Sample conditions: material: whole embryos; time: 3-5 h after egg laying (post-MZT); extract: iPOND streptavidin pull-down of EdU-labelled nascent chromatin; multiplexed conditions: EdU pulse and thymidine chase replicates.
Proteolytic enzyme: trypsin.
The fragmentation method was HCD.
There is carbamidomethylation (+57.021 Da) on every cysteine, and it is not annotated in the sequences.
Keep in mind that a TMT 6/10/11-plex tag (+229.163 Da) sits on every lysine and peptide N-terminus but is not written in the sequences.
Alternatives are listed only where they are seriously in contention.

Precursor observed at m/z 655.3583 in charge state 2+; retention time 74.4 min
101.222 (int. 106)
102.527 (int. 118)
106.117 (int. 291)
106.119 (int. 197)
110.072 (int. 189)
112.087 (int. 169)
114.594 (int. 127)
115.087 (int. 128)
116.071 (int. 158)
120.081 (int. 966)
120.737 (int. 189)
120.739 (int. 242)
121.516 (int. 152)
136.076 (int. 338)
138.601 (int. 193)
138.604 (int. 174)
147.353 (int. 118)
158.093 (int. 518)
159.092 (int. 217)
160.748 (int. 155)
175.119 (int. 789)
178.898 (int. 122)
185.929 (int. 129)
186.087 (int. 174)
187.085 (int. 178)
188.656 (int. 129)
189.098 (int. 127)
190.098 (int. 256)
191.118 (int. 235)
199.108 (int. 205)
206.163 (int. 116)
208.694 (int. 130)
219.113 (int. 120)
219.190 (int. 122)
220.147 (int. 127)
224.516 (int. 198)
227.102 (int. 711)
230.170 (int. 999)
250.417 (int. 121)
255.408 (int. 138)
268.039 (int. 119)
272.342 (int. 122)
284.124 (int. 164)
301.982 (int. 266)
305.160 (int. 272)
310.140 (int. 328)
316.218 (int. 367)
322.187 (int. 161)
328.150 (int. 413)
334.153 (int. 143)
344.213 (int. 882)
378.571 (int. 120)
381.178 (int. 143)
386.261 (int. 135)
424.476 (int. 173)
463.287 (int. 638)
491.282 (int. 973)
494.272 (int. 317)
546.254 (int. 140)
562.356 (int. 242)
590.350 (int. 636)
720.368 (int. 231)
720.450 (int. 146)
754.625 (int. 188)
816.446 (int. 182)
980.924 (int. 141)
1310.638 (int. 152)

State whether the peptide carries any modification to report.
No.

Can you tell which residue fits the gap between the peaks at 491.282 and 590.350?
Peak-to-peak difference 99.068; matches valine (V), residue mass 99.068.

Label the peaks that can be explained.
y1 at 175.119, y2 at 322.187, y4 at 494.272, y6 at 720.368, b1 at 344.213, b2 at 491.282, b3 at 590.350, b5 at 816.446, y1-NH3 at 158.093, y2-NH3 at 305.160, a1 at 316.218, a2 at 463.287, a3 at 562.356, internal AF-CO at 191.118, internal PE-CO at 199.108, internal AF at 219.113, internal PE at 227.102, internal PET-H2O at 310.140, internal PET at 328.150, internal PETAF at 546.254, R-NH3 immonium at 112.087, F immonium at 120.081, whole tag at 230.170

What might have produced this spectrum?
* NFVPETAFR [firm]

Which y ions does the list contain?
y1, y2, y4 and y6.

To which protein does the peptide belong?
LD31322p (Dmel\CG12301, Q9VUR2), residues 712 to 720.

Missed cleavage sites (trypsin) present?
Missed sites: 0.